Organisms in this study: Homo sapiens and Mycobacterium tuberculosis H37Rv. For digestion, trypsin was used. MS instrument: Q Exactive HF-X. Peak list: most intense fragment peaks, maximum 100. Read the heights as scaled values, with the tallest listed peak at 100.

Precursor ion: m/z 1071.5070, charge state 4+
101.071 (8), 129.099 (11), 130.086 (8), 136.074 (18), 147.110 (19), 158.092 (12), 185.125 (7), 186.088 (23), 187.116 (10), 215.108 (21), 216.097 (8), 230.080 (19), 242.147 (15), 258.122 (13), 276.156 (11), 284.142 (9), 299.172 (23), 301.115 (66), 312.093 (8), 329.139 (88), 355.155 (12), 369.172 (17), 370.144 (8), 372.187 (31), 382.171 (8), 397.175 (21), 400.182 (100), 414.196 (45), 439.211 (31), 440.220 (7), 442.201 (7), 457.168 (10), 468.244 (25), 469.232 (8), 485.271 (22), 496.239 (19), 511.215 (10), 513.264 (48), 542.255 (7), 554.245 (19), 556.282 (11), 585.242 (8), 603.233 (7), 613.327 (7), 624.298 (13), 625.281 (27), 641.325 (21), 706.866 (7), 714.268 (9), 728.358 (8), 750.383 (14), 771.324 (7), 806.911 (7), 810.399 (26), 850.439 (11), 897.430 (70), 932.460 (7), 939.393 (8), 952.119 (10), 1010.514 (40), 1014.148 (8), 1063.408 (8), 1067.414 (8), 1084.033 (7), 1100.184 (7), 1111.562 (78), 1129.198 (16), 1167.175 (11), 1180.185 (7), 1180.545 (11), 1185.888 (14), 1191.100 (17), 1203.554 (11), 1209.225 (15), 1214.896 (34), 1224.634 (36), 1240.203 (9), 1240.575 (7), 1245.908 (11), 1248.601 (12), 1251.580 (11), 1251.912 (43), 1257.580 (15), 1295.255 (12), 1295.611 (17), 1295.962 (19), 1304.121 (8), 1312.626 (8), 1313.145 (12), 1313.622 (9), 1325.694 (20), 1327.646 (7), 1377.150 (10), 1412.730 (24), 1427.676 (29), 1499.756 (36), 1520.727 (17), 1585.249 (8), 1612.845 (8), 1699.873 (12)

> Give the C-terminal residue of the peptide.
Residue: lysine (K).

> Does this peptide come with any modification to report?
The answer is yes: carbamidomethylation on K34.

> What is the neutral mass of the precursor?
Evaluating 4 × (m/z − 1.00728) gives 4281.999 Da.

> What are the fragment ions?
147.110 y_1 +K; 276.156 y_2 +E; 554.245 y_4 +DY; 625.281 y_5 +A; 810.399 y_6 +K(cam); 897.430 y_7 +S; 1010.514 y_8 +L; 1111.562 y_9 +T; 556.282 y_9^2; 1325.694 y_11 +TL; 1412.730 y_12 +S; 706.866 y_12^2; 1499.756 y_13 +S; 750.383 y_13^2; 1612.845 y_14 +L; 1699.873 y_15 +S; 850.439 y_15^2; 1248.601 y_22^2; 1312.626 y_23^2 +Q; 1377.150 y_24^2 +E; 1427.676 y_25^2 +T; 952.119 y_25^3; 1520.727 y_27^2 +SV; 1014.148 y_27^3; 1585.249 y_28^2 +E; 1185.888 y_32^3; 1214.896 y_33^3 +S; 1257.580 y_34^3 +Q; 400.182 b_4; 513.264 b_5 +L; 641.325 b_6 +Q; 728.358 b_7 +S; 130.086 y_1-NH3; 1304.121 y_23-NH3^2; 382.171 b_4-H2O; 496.239 b_5-NH3; 624.298 b_6-NH3; 372.187 a_4; 485.271 a_5; 613.327 a_6; 158.092 internal NA-CO; 186.088 internal NA; 216.097 internal QS; 299.172 internal NAL; 301.115 internal DNA; 414.196 internal DNAL; 101.071 Imm-Q; 136.074 Imm-Y

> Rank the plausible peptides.
1) VDNALQSGNSQESVTEQDSKDSTYSLSSTLTLSK(cam)ADYEK (90%)

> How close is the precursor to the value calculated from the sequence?
Theoretical m/z = 1071.5044, thus error = +2.4 ppm.

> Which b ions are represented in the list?
b4, b5, b6 and b7.

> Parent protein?
Immunoglobulin kappa constant (IGKC, P01834, Homo sapiens), residues 43 to 81; number of other genes with the same peptide: 1.